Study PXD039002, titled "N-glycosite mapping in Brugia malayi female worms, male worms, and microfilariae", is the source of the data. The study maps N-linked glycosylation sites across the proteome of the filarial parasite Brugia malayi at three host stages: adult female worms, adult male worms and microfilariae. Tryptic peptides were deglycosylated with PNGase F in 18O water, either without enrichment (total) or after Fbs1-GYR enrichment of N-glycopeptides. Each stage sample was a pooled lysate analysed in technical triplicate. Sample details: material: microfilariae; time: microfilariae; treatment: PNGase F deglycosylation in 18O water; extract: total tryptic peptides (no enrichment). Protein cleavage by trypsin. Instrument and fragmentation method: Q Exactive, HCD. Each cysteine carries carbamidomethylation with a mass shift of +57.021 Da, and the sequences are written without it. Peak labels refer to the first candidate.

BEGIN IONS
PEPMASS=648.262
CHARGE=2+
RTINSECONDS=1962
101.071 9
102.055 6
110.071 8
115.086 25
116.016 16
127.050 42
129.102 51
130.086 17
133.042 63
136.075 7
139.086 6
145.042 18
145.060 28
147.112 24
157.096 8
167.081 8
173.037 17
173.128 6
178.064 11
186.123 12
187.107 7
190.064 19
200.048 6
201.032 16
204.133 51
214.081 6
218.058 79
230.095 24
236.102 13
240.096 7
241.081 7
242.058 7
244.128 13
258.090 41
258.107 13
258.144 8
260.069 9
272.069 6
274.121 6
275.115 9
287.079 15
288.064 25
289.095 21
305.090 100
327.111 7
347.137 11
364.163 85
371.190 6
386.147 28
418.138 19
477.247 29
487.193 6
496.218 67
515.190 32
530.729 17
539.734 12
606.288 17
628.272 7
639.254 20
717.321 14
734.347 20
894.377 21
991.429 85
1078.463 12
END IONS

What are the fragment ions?
147.112 y1 +K; 204.133 y2 +G; 364.163 y3 +C; 477.247 y4 +I; 606.288 y5 +E; 734.347 y6 +Q; 894.377 y7 +C; 991.429 y8 +P; 496.218 y8^2; 1078.463 y9 +S; 539.734 y9^2; 218.058 b2 +CG; 305.090 b3 +S; 129.102 y1-H2O; 130.086 y1-NH3; 186.123 y2-H2O; 187.107 y2-NH3; 347.137 y3-NH3; 717.321 y6-NH3; 530.729 y9-H2O^2; 200.048 b2-H2O; 287.079 b3-H2O; 133.042 a1; 190.064 a2; 639.254 precursor-H2O^2; 127.050 internal GS-H2O; 145.060 internal GS; 230.095 internal PC-CO; 240.096 internal QE-H2O; 258.090 internal PC; 258.107 internal QE; 274.121 internal IC; 289.095 internal CQ; 371.190 internal QEI; 386.147 internal PCQ; 418.138 internal CQE; 515.190 internal PCQE; 628.272 internal PCQEI; 101.071 imm(Q); 102.055 imm(E)

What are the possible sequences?
1. CGSPCQEICGK (confident)

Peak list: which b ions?
b2 and b3.

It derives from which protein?
Trypsin inhibitor, putative (Bm4303, A0A4E9F9C1), residues 230 to 240 (other genes whose proteins hold it: 1).